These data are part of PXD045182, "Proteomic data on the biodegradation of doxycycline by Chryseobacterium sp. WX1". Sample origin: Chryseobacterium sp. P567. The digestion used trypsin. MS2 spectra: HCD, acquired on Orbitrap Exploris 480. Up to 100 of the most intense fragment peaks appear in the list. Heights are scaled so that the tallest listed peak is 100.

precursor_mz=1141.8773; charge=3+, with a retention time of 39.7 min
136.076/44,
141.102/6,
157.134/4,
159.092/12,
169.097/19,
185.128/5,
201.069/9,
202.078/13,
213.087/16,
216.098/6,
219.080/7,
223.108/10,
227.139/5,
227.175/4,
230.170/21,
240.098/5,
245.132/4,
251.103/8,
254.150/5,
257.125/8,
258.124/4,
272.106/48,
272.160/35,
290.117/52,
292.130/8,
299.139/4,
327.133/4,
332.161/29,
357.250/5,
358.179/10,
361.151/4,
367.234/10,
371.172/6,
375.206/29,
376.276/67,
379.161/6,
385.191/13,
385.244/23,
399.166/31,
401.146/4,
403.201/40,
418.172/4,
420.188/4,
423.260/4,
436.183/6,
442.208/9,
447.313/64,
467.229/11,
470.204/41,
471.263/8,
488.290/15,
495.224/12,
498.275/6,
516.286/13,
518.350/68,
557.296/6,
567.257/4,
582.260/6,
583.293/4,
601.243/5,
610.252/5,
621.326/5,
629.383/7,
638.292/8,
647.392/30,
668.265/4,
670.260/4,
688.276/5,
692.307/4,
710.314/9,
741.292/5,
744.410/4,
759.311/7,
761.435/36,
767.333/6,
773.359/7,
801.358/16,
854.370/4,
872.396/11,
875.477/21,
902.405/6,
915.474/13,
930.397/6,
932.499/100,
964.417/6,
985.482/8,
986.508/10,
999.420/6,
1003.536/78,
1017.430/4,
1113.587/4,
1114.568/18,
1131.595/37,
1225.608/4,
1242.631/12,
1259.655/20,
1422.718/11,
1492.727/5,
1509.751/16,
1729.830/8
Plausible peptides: {"MSALLPDWAPAYYSQGYSYQQAGNNEAAK(+229.16)": "99%"}
Modifications: a TMT 6/10/11-plex tag on K29
Order taken from the database: M1-S2, P6-A9, P10-Q15, G16-Y17
Assignments: y1+ (376.276) | y2+ (447.313) | y3+ (518.350) | y4+ (647.392) | y5+ (761.435) | y6+ (875.477) | y7+ (932.499) | y8+ (1003.536) | y9+ (1131.595) | y10+ (1259.655) | y11+ (1422.718) | y12+ (1509.751) | y14+ (1729.830) | b2+ (219.080) | b3+ (290.117) | b4+ (403.201) | b5+ (516.286) | b9+ (985.482) | y4-H2O+ (629.383) | y5-NH3+ (744.410) | y7-NH3+ (915.474) | y8-NH3+ (986.508) | y9-H2O+ (1113.587) | y9-NH3+ (1114.568) | y9-H2O++ (557.296) | y10-NH3+ (1242.631) | y10-H2O++ (621.326) | y12-NH3+ (1492.727) | b2-H2O+ (201.069) | b3-H2O+ (272.106) | b4-H2O+ (385.191) | b5-H2O+ (498.275) | a4+ (375.206) | a5+ (488.290) | internal AP-CO (141.102) | internal AL-CO (157.134) | internal AP (169.097) | internal AL (185.128) | internal PD (213.087) | internal SQ (216.098) | internal YS-CO (223.108) | internal LL (227.175) | internal YS (251.103) | internal SAL-H2O (254.150) | internal QQ (257.125) | internal WA (258.124) | internal SAL (272.160) | internal YQ (292.130) | internal YY-CO (299.139) | internal YY (327.133) | internal PAY (332.161) | internal YSQ-H2O (361.151) | internal YSQ (379.161) | internal SALL (385.244) | internal PDW (399.166) | internal YQQ (420.188) | internal YSQG (436.183) | internal PDWA (470.204) | internal PAYY (495.224) | internal PDWAP (567.257) | internal PAYYS (582.260) | internal PDWAPA (638.292) | internal PAYYSQ (710.314) | Y immonium (136.076) | W immonium (159.092) | whole tag (230.170)